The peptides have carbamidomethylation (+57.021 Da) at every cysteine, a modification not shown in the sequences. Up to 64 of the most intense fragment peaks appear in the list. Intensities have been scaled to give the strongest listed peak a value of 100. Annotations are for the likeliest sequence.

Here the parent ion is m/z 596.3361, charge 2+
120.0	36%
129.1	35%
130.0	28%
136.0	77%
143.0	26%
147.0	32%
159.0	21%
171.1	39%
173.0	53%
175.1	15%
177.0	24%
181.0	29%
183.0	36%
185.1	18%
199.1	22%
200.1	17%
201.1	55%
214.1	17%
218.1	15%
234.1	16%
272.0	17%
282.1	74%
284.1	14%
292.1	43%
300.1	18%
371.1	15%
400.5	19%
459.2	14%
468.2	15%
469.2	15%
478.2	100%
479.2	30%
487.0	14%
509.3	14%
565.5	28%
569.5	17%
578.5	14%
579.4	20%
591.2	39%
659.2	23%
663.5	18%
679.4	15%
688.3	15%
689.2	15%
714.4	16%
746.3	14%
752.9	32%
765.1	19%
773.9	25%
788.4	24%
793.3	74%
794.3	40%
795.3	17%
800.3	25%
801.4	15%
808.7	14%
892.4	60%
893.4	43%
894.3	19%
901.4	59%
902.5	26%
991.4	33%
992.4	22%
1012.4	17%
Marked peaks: 147.0 [y1]; 234.1 [y2]; 478.2 [y4]; 591.2 [y5]; 793.3 [y7]; 892.4 [y8]; 991.4 [y9]; 201.1 [b2]; 300.1 [b3]; 714.4 [b7]; 129.1 [y1-18]; 183.0 [b2-18]; 282.1 [b3-18]; 468.2 [b5-18]; 173.0 [a2]; 272.0 [a3]; 371.1 [a4]; 120.0 [imm F]; 479.2 [y4 iso1]; 794.3 [y7 iso1]; 893.4 [y8 iso1]; 992.4 [y9 iso1]
Interpretation: VTVVSDIPFSK
Confidence: 0.99
Molecular formula: C55H90N12O17
Calculated mass: 1190.6547 Da
Precursor error: +2.5 ppm
Share of listed intensity explained: 47%
Bond coverage: 7 of 10
Protein match: Large ribosomal subunit protein eL22 (A0A913Y2Q4)
Residues: 66-76

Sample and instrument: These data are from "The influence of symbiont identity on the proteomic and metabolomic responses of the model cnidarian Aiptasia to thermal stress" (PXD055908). The analysed material came from Exaiptasia diaphana. The proteins underwent trypsin digestion. Instrument used: Orbitrap Fusion Lumos. Fragmentation used: HCD. Fragments were measured at unit resolution, so match them within 0.5 m/z.